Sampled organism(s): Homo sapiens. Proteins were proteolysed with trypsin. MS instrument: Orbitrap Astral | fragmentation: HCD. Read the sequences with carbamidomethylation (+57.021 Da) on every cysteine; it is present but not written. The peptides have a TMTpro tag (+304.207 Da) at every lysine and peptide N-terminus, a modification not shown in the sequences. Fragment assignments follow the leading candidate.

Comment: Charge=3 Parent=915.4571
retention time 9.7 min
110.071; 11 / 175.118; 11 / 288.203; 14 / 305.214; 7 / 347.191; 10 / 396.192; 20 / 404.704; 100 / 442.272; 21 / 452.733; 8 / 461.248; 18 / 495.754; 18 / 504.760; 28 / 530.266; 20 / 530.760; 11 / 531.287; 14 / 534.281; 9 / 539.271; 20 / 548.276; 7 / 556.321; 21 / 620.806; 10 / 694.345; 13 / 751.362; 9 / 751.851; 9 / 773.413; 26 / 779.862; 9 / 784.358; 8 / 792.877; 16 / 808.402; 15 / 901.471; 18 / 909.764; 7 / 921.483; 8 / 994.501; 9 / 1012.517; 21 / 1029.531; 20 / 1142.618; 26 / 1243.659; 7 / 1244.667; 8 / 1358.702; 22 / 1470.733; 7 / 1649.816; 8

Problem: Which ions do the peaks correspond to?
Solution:
175.118 y1 +R
288.203 y2 +L
531.287 y4 +NE
773.413 y6 +LE
901.471 y7 +Q
1029.531 y8 +Q
1142.618 y9 +I
1243.659 y10 +T
1358.702 y11 +D
1649.816 y13 +YQ
442.272 b1 +H
556.321 b2 +N
347.191 b3++ +H
808.402 b4 +D
404.704 b4++
921.483 b5 +L
461.248 b5++
504.760 b6++ +S
548.276 b7++ +S
751.362 b10++ +YQD
1012.517 y8-NH3
396.192 b4-NH3++
452.733 b5-NH3++
495.754 b6-H2O++
539.271 b7-H2O++
620.806 b8-H2O++
792.877 b11-H2O++
110.071 immonium H
305.214 whole tag
1244.667 y10 M+1

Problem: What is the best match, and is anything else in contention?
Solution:
#1 HNHDLSSYQDTIQQLENELR, 0.99